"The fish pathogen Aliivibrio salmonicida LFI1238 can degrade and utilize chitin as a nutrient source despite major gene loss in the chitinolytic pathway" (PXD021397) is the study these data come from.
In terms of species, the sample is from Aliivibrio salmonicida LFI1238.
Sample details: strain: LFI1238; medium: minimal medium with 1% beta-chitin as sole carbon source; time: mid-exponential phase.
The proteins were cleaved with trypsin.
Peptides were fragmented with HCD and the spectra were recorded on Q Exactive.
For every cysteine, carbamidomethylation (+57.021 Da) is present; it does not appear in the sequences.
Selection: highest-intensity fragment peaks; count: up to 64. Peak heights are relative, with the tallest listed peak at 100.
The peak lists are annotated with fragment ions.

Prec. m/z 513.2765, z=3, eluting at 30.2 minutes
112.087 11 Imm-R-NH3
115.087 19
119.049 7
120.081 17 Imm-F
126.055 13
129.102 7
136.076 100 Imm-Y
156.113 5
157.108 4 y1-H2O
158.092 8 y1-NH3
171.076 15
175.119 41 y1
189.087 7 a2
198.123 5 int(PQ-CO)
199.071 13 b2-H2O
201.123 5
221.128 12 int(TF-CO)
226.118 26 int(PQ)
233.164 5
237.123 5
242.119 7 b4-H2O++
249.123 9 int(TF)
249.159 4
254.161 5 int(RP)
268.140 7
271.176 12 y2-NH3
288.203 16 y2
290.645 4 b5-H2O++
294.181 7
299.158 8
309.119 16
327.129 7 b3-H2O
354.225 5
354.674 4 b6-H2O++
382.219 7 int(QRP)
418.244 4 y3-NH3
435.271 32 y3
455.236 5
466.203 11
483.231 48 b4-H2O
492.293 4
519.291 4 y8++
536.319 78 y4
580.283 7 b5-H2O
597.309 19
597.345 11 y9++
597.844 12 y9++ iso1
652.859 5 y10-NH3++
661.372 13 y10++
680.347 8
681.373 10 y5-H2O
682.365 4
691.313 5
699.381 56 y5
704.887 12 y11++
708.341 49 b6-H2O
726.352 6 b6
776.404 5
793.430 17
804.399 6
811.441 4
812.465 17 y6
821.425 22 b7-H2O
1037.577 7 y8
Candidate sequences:
1. ESQRPQLYTFLR (0.99)
Formula: C69H108N20O20
Monoisotopic mass: 1536.8049 Da
Precursor error: +1.8 ppm
Protein match: Exported protein (VSAL_II0968, B6ESN1)
Protein's organism: Aliivibrio salmonicida
Observed mass: 1536.808 Da
Order taken from the database: P5-Q6